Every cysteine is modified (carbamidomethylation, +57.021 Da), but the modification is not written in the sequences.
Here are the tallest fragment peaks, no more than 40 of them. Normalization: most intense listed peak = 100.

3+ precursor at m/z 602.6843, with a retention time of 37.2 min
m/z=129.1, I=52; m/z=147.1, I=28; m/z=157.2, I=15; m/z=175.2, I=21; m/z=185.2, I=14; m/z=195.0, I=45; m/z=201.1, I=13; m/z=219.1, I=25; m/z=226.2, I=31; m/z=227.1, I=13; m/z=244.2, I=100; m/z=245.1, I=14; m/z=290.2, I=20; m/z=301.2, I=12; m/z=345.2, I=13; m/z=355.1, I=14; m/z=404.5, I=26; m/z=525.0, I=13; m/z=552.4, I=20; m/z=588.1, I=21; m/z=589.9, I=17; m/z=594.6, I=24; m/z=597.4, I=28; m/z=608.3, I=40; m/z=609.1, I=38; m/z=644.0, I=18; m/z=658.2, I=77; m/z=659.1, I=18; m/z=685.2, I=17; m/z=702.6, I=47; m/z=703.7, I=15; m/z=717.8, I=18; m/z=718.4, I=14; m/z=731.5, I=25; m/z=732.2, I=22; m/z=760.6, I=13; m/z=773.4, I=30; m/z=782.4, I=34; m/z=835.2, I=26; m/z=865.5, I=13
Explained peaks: y2 = 244.2, b12^2 = 658.2, y1-H2O = 129.1, b2 = 195.0, b6 or b11^2 = 608.3, b14^2 = 782.4, y2-H2O = 226.2, y1 = 147.1, y15^2 = 835.2, b13^2 = 731.5, y12^2 = 685.2, b7-H2O = 718.4, y3 = 345.2
Best match: HGKDGIQRPLIVFTPK
ID confidence: very strong, 99%
Not ruled out: none found
PTMs: none | Elemental formula: C83H136N24O21 | Mass error: -0.1 ppm | Explained intensity: 48% | Observed mass: 1805.031 Da | Order not fixed by the main ion series: K3-D4, G5-V12

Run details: Origin (species): Mycolicibacterium smegmatis. Recorded for this sample: material: whole cells; medium: Middlebrook 7H9; time: mid-exponential phase (OD600 0.8); genotype: wild type. Digestion protease: trypsin. Run on Orbitrap Fusion. Fragment tolerance: 0.5 m/z.